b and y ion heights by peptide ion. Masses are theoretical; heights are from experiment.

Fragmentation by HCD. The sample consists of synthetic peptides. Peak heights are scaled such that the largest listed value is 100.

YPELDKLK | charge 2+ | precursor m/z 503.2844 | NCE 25
421.753; I=100 (y7²⁺) / 745.445; I=21 (y6) / 842.498; I=18 (y7) / 261.123; I=9 (b2) / 147.113; I=6 (y1)
388.292; I=6 (y3) / 616.403; I=6 (y5) / 390.166; I=3 (b3) / 618.277; I=3 (b5) / 859.456; I=3 (b7)

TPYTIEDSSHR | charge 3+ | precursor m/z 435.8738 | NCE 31
730.311; I=100 (y6) / 601.269; I=81 (y5) / 486.242; I=62 (y4) / 399.210; I=42 (y3) / 843.396; I=37 (y7)
175.119; I=28 (y1) / 944.443; I=28 (y8) / 362.171; I=26 (b3) / 312.178; I=25 (y2) / 472.725; I=22 (y8²⁺)
243.625; I=21 (y4²⁺) / 422.201; I=19 (y7²⁺) / 199.108; I=17 (b2) / 463.219; I=17 (b4) / 554.257; I=14 (y9²⁺)
301.138; I=13 (y5²⁺) / 200.109; I=11 (y3²⁺) / 156.593; I=8 (y2²⁺) / 365.659; I=8 (y6²⁺) / 576.303; I=7 (b5)
1107.506; I=6 (y9) / 602.783; I=5 (y10²⁺) / 820.372; I=4 (b7) / 705.345; I=1 (b6)

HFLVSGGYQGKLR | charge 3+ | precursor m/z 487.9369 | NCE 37
473.319; I=100 (y4) / 965.516; I=63 (y9) / 285.135; I=62 (b2) / 601.378; I=57 (y5) / 698.362; I=40 (b7)
175.119; I=34 (y1) / 398.219; I=33 (b3) / 878.484; I=23 (y8) / 288.203; I=22 (y2) / 1064.585; I=19 (y10)
483.262; I=17 (y9²⁺) / 497.287; I=17 (b4) / 439.746; I=11 (y8²⁺) / 821.463; I=11 (y7) / 416.298; I=10 (y3)
764.441; I=10 (y6) / 861.425; I=8 (b8) / 411.235; I=6 (y7²⁺) / 641.341; I=6 (b6) / 382.724; I=5 (y6²⁺)
237.163; I=2 (y4²⁺) / 532.796; I=2 (y10²⁺)

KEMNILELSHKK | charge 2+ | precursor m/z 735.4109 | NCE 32
854.509; I=100 (y7) / 662.358; I=90 (b11²⁺) / 275.208; I=75 (y2) / 1212.677; I=75 (y10) / 671.363; I=55 (y11²⁺)
499.299; I=50 (y4) / 612.383; I=50 (y5) / 741.425; I=50 (y6) / 1341.719; I=50 (y11) / 389.185; I=45 (b3)
412.267; I=45 (y3) / 1081.636; I=40 (y9) / 967.594; I=35 (y8) / 1195.614; I=35 (b10) / 616.312; I=30 (b5)
147.113; I=25 (y1) / 258.145; I=20 (b2) / 503.228; I=15 (b4) / 606.842; I=15 (y10²⁺) / 729.396; I=15 (b6)
858.439; I=15 (b7) / 971.523; I=15 (b8) / 1058.555; I=15 (b9) / 1323.709; I=15 (b11) / 598.311; I=10 (b10²⁺)

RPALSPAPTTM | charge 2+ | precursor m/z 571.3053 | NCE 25
693.404; I=100 (b7) / 449.206; I=46 (y4) / 891.505; I=31 (b9) / 251.106; I=28 (y2) / 992.552; I=11 (b10)
150.058; I=9 (y1) / 525.314; I=8 (b5) / 395.732; I=7 (b8²⁺) / 438.282; I=7 (b4) / 446.256; I=7 (b9²⁺)
496.780; I=7 (b10²⁺) / 704.328; I=6 (y7) / 617.296; I=5 (y6) / 347.206; I=2 (b7²⁺)

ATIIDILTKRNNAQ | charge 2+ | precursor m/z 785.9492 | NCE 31
944.527; I=100 (y8) / 831.443; I=99 (y7) / 1172.638; I=79 (y10) / 643.365; I=50 (y11²⁺) / 514.287; I=46 (b5)
730.395; I=40 (y6) / 1057.611; I=40 (y9) / 602.300; I=39 (y5) / 1285.722; I=34 (y11) / 699.907; I=30 (y12²⁺)
586.823; I=26 (y10²⁺) / 529.309; I=25 (y9²⁺) / 286.176; I=24 (b3) / 627.371; I=17 (b6) / 399.260; I=15 (b4)
173.092; I=12 (b2) / 750.431; I=10 (y13²⁺) / 472.767; I=8 (y8²⁺) / 416.225; I=4 (y7²⁺) / 740.455; I=4 (b7)
1398.806; I=4 (y12) / 841.503; I=2 (b8)

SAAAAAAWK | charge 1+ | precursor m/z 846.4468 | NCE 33
443.225; I=100 (b6) / 333.192; I=72 (y2) / 404.229; I=61 (y3) / 372.188; I=58 (b5) / 514.262; I=55 (b7)
301.151; I=39 (b4) / 475.266; I=39 (y4) / 230.114; I=28 (b3) / 147.113; I=23 (y1) / 546.303; I=21 (y5)
617.341; I=17 (y6) / 700.341; I=14 (b8) / 159.076; I=8 (b2) / 688.378; I=8 (y7)

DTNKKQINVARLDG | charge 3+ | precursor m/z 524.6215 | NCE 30
531.289; I=100 (y5) / 744.400; I=83 (y7) / 630.357; I=69 (y6) / 678.391; I=46 (y12²⁺) / 217.082; I=23 (b2)
414.732; I=19 (b7²⁺) / 557.322; I=19 (y10²⁺) / 621.370; I=19 (y11²⁺) / 857.484; I=19 (y8) / 587.315; I=15 (b5)
715.373; I=12 (b6) / 460.251; I=10 (y4) / 521.288; I=8 (b9²⁺) / 985.543; I=8 (y9) / 358.190; I=6 (b6²⁺)
471.754; I=6 (b8²⁺) / 828.457; I=6 (b7) / 191.066; I=4 (y2)

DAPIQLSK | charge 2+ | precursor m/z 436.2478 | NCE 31
343.216; I=100 (y6²⁺) / 685.424; I=60 (y6) / 588.372; I=44 (y5) / 475.287; I=41 (y4) / 187.071; I=17 (b2)
347.229; I=17 (y3) / 234.145; I=16 (y2) / 147.113; I=9 (y1) / 284.124; I=3 (b3)

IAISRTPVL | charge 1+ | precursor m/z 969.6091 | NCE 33
856.525; I=100 (y8) / 541.346; I=91 (b5) / 642.393; I=43 (b6) / 328.223; I=26 (y3) / 838.515; I=20 (b8)
185.128; I=17 (b2) / 429.271; I=15 (y4) / 298.213; I=10 (b3) / 585.372; I=8 (y5) / 785.488; I=8 (y7)
672.404; I=7 (y6) / 385.245; I=6 (b4)

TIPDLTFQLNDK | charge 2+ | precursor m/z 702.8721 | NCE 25
595.806; I=100 (y10²⁺) / 1190.605; I=24 (y10) / 215.139; I=6 (b2) / 865.441; I=5 (y7) / 978.525; I=5 (y8)
764.394; I=4 (y6) / 1093.552; I=3 (y9) / 427.219; I=2 (b4) / 617.325; I=2 (y5) / 376.183; I=1 (y3)
489.267; I=1 (y4)

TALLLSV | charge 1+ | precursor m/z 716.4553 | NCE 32
286.176; I=100 (b3) / 399.260; I=45 (b4) / 173.092; I=21 (b2) / 205.118; I=9 (y2) / 512.344; I=8 (b5)
318.202; I=4 (y3) / 599.376; I=2 (b6) / 431.286; I=1 (y4)

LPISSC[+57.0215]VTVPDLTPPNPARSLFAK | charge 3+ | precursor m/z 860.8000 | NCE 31
599.341; I=100 (y11²⁺) / 1197.674; I=56 (y11) / 211.144; I=31 (b2) / 1100.621; I=23 (y10) / 957.507; I=20 (b9)
812.446; I=17 (y15²⁺) / 550.814; I=14 (y10²⁺) / 889.525; I=14 (y8) / 1623.885; I=14 (y15) / 147.113; I=11 (y1)
1169.587; I=9 (b11) / 218.150; I=8 (y2) / 912.504; I=8 (y17²⁺) / 411.260; I=7 (b4) / 858.439; I=7 (b8)
1129.086; I=7 (y21²⁺) / 324.228; I=6 (b3) / 365.218; I=6 (y3) / 757.391; I=6 (b7) / 1003.568; I=6 (y9)
1298.722; I=6 (y12) / 1085.570; I=5 (y20²⁺) / 502.288; I=4 (y9²⁺) / 649.864; I=4 (y12²⁺) / 658.323; I=4 (b6)
706.406; I=3 (y13²⁺) / 1042.054; I=3 (y19²⁺) / 1052.049; I=3 (b20²⁺) / 1282.671; I=3 (b12) / 183.113; I=2 (y3²⁺)
498.292; I=2 (b5) / 962.039; I=2 (y18²⁺) / 1008.533; I=2 (b19²⁺)

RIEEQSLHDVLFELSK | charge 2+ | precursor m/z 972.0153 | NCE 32
604.307; I=100 (b10²⁺) / 554.773; I=92 (b9²⁺) / 660.849; I=79 (b11²⁺) / 798.904; I=70 (b13²⁺) / 1108.538; I=32 (b9)
734.383; I=28 (b12²⁺) / 234.145; I=18 (y2) / 855.446; I=17 (b14²⁺) / 856.452; I=17 (b7) / 347.229; I=16 (y3)
623.340; I=14 (y5) / 1320.691; I=14 (b11) / 1207.607; I=13 (b10) / 476.271; I=12 (y4) / 497.259; I=12 (b8²⁺)
993.511; I=12 (b8) / 1596.802; I=12 (b13) / 898.963; I=11 (b15²⁺) / 736.424; I=9 (y6) / 528.278; I=8 (b4)
1467.759; I=8 (b12) / 147.113; I=5 (y1) / 656.336; I=5 (b5) / 743.368; I=5 (b6) / 399.235; I=4 (b3)
950.519; I=4 (y8) / 1087.578; I=4 (y9) / 1709.886; I=3 (b14) / 270.192; I=1 (b2)